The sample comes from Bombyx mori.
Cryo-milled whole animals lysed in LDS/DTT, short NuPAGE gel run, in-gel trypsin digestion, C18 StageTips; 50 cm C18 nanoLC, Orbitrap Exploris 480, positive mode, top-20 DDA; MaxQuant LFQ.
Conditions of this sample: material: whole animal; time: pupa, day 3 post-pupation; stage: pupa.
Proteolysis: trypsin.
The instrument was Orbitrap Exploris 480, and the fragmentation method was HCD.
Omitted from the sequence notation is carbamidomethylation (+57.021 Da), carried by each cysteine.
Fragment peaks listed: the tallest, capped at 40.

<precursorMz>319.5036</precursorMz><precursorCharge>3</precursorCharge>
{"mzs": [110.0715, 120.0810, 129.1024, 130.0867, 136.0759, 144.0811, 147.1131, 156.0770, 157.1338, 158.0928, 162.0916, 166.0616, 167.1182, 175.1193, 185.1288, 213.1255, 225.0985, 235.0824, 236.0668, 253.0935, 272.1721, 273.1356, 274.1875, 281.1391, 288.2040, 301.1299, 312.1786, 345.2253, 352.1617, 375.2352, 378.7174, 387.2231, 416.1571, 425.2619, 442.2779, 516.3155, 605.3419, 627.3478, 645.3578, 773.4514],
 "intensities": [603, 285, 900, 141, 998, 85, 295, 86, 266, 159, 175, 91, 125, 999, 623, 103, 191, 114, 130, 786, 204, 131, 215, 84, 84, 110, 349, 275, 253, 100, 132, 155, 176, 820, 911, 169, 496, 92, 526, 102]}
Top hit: VDHYPGLR, probability 99%
Mods: none
Formula: C43H65N13O12
Theoretical neutral mass: 955.4876 Da
Mass error: +1.5 ppm
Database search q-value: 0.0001
Source protein: Vitellogenin domain-containing protein (101743290, A0A8R2M810)
Protein's organism: Bombyx mori
Residues the ladder does not order: V1-H3
Ions assigned: 175.12 y1, 288.20 y2, 345.23 y3, 442.28 y4, 605.34 y5, 352.16 b3, 158.09 y1-NH3, 416.16 int. DHY, 110.07 imm(H), 136.08 imm(Y)